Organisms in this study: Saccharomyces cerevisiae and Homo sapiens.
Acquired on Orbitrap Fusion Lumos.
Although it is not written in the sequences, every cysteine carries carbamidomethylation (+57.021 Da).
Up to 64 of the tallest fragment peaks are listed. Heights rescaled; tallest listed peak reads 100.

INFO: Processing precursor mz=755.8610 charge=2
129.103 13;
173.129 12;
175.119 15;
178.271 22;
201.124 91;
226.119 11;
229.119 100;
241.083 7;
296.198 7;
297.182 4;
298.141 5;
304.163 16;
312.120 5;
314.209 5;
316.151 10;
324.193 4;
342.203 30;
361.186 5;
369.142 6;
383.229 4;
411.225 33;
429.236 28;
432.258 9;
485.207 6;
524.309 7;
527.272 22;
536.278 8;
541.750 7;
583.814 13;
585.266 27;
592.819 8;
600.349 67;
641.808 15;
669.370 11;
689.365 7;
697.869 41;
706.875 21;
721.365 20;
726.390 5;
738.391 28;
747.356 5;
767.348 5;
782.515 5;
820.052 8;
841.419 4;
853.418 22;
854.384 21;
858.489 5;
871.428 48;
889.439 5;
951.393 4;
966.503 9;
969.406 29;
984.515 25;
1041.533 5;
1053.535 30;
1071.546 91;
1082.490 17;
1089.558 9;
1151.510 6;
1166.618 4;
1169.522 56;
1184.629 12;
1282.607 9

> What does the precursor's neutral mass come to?
The calculation (m/z − 1.00728) × 2 returns 1509.707 Da.

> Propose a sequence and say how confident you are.
#1 DLISLDSS[Phospho]PAKER: firm, 98%

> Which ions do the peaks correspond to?
175.119 [y(1)] | 304.163 [y(2)] | 432.258 [y(3)] | 600.349 [y(5)] | 767.348 [y(6)] | 854.384 [y(7)] | 969.406 [y(8)] | 485.207 [y(8)²⁺] | 1082.490 [y(9)] | 541.750 [y(9)²⁺] | 1169.522 [y(10)] | 585.266 [y(10)²⁺] | 1282.607 [y(11)] | 641.808 [y(11)²⁺] | 229.119 [b(2)] | 342.203 [b(3)] | 429.236 [b(4)] | 669.370 [y(6)-H3PO4] | 871.428 [y(8)-H3PO4] | 951.393 [y(8)-H2O] | 984.515 [y(9)-H3PO4] | 1071.546 [y(10)-H3PO4] | 1151.510 [y(10)-H2O] | 536.278 [y(10)-H3PO4²⁺] | 1184.629 [y(11)-H3PO4] | 592.819 [y(11)-H3PO4²⁺] | 324.193 [b(3)-H2O] | 411.225 [b(4)-H2O] | 524.309 [b(5)-H2O] | 201.124 [a(2)] | 314.209 [a(3)] | 706.875 [precursor-H3PO4²⁺] | 747.356 [precursor-NH3²⁺] | 298.141 [int SLD-H2O] | 316.151 [int SLD]

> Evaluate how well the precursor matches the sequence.
The error is -0.1 ppm relative to the theoretical m/z of 755.8611.

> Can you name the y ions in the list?
y1, y2, y3, y5, y6, y7, y8, y9, y10 and y11.

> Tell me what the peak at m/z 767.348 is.
The peak at m/z 767.348 is the ion y(6), which here means the last 6 residues (SPAKER), charge 1+.